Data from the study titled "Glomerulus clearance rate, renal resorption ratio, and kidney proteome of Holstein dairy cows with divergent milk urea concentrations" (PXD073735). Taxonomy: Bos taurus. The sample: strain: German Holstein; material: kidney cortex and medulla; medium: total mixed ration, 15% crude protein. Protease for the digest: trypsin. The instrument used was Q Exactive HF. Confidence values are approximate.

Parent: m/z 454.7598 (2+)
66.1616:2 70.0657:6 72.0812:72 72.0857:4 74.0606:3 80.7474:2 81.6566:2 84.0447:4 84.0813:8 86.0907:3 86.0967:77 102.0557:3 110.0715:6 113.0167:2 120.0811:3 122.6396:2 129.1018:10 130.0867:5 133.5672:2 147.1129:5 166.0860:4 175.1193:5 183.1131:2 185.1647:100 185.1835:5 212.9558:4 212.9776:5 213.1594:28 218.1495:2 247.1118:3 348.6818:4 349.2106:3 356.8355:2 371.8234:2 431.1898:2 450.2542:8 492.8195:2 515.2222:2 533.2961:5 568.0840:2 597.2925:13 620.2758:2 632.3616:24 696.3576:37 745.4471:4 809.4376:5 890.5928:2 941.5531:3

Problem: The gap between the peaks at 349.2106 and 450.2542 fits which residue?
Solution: The interval measures 101.0436 and matches threonine (T), residue mass 101.0477.

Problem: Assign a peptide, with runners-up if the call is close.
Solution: VIVM[Oxidation]TTTK
Probability: 0.99

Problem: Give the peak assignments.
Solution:
| m/z | ion |
|---|---|
| 185.1647 | a2 |
| 86.0967 | Imm-L/I |
| 72.0812 | Imm-V |
| 696.3576 | y6 |
| 213.1594 | b2 |
| 632.3616 | y6-CH4SO |
| 597.2925 | y5 |
| 129.1018 | y1-H2O |
| 84.0813 | Imm-K-NH3 |
| 450.2542 | y4 |
| 809.4376 | y7 |
| 147.1129 | y1 |
| 130.0867 | y1-NH3 |
| 745.4471 | y7-CH4SO |
| 348.6818 | y6^2 |
| 74.0606 | Imm-T |
| 247.1118 | internal VM[Oxidation] |
| 349.2106 | y3 |

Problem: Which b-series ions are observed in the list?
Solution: b2.

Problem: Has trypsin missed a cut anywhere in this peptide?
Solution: Missed cleavages: none.

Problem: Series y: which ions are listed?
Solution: y1, y3, y4, y5, y6 and y7.